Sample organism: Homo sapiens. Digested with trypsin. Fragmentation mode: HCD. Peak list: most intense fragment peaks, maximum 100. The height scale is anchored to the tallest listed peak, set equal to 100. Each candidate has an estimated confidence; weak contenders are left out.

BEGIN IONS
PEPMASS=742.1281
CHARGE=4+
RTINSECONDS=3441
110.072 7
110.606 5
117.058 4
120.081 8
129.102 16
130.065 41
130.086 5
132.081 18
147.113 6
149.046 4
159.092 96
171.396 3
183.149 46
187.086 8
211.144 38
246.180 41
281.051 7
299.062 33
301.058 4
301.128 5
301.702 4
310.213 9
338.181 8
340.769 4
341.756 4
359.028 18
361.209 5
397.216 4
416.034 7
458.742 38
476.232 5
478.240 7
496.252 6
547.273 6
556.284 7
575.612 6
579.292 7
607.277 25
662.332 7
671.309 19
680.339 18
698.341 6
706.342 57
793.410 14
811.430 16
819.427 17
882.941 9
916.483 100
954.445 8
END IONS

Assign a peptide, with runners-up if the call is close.
SLHSATTIGNKMYVFGGWVPLVMDDVK (0.99)

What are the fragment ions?
110.07 [immonium H], 120.08 [immonium F], 129.10 [y1-H2O], 130.09 [y1-NH3], 147.11 [y1], 159.09 [immonium W], 183.15 [internal-PL-CO], 211.14 [internal-PL], 246.18 [y2], 301.13 [internal-GGW], 310.21 [internal-VPL], 338.18 [b3], 361.21 [y3], 397.22 [b8-H2O++], 458.74 [y8++], 476.23 [y4], 478.24 [b5-H2O], 496.25 [b5], 579.29 [b6-H2O], 607.28 [y5], 671.31 [internal-PLVMDD], 680.34 [b7-H2O], 698.34 [b7], 706.34 [y6], 793.41 [b8-H2O], 811.43 [b8], 819.43 [y7], 882.94 [b17++], 916.48 [y8]

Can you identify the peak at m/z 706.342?
The peak at m/z 706.342 belongs to y6, i.e. the last 6 residues (VMDDVK), charge 1+.

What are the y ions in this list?
y1, y2, y3, y4, y5, y6, y7 and y8.